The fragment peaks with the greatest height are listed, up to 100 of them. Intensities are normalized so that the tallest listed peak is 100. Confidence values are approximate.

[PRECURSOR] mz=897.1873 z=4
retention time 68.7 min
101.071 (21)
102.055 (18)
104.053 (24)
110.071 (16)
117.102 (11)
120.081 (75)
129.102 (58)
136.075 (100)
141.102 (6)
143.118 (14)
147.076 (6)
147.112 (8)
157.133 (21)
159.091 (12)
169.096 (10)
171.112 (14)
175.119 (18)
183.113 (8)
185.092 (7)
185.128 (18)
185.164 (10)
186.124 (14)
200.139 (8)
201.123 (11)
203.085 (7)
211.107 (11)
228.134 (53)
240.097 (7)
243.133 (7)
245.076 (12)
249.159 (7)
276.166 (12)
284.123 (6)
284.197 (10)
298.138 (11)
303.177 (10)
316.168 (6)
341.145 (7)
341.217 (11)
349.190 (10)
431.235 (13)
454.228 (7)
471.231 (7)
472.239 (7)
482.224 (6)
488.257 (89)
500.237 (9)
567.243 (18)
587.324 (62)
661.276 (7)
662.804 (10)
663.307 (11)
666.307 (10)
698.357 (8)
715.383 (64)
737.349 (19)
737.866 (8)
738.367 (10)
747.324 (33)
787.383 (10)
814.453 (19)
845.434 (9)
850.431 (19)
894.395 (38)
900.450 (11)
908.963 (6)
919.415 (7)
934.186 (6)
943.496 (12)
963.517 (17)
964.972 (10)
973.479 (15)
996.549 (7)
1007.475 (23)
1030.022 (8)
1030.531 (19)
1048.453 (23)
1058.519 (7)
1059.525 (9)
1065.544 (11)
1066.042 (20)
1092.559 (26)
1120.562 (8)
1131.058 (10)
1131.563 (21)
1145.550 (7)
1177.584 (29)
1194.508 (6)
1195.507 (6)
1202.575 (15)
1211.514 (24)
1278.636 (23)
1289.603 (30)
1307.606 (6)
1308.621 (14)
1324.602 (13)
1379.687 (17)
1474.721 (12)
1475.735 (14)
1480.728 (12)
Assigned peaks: y1 +R 175.119, y2 +Q 303.177, y3 +Q 431.235, y4 +G 488.257, y5 +V 587.324, y6 +Q 715.383, y7 +V 814.453, y8 +E 943.496, y9 +D 1058.519, y10 +S 1145.550, y11 +G 1202.575, y12 +S 1289.603, y13 2+ +K[Carboxymethyl] 738.367, y15 2+ +TI 845.434, y19 2+ 1066.042, y20 2+ +M 1131.563, b2 +VQ 228.134, b3 +L 341.217, b8 919.415, b9 +E 1048.453, b10 +Y 1211.514, b11 +I 1324.602, y4-NH3 471.231, y6-NH3 698.357, y16-H2O 2+ 900.450, y17-H2O 2+ 964.972, b2-NH3 211.107, b10-NH3 1194.508, a2 200.139, internal-AI-CO 157.133, internal-LS-H2O 183.113, internal-AI 185.128, internal-LS 201.123, internal-MA 203.085, internal-IE 243.133, internal-DE 245.076, internal-IMA 316.168, internal-IEQT 472.239, immonium Q 101.071, immonium E 102.055, immonium M 104.053, immonium F 120.081, immonium Y 136.075, y9 isotope 1059.525, b10-NH3 isotope 1195.507
Proposed sequence: VQLSNDFDEYIMAIEQTIK[Carboxymethyl]SGSDEVQVGQQR (confidence 75%)

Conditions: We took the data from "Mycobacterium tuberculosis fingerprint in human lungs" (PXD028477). Species listed for the study: Homo sapiens and Mycobacterium tuberculosis H37Rv. Sample conditions: material: exhaled breath condensate; extract: total protein, trypsin digest. Cleaved with trypsin. Spectra from Q Exactive HF-X.